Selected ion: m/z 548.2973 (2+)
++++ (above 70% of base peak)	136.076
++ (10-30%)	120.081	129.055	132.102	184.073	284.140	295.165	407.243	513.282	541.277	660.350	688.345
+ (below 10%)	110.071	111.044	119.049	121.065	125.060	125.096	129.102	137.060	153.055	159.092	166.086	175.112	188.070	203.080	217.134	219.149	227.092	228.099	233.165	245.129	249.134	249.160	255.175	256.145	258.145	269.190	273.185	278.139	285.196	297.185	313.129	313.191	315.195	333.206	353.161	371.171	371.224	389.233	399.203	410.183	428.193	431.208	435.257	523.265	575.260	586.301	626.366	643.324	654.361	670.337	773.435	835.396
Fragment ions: Imm-Y = 136.076, y1 = 132.102, a6 = 660.350, Imm-F = 120.081, internal PWSGL = 541.277, y2 = 295.165, internal PW = 284.140, b6 = 688.345, internal PW-28 = 256.145, internal PWSG = 428.193, Imm-W = 159.092, internal PWS = 371.171, b5 = 575.260, a2 = 217.134, internal PWSGLI = 654.361, b2 = 245.129, internal SGL = 258.145, b3 = 431.208, b6-18 = 670.337, internal PWS-18 = 353.161
Possible peptides: {"FPWSGLIYI": 0.99}
Mods: none
Theoretical neutral mass: 1094.5801 Da
Matched intensity: 58%
Backbone bonds with an ion: 6 of 8
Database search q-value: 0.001
Order taken from the database: F1-P2, S4-G5

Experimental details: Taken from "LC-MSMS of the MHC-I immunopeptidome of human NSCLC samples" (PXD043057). The sample under study is from Homo sapiens. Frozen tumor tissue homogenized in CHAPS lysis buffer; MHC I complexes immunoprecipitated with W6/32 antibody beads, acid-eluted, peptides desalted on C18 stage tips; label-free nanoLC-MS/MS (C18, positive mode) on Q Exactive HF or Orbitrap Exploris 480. Data were acquired on peptides that had not been treated with a protease.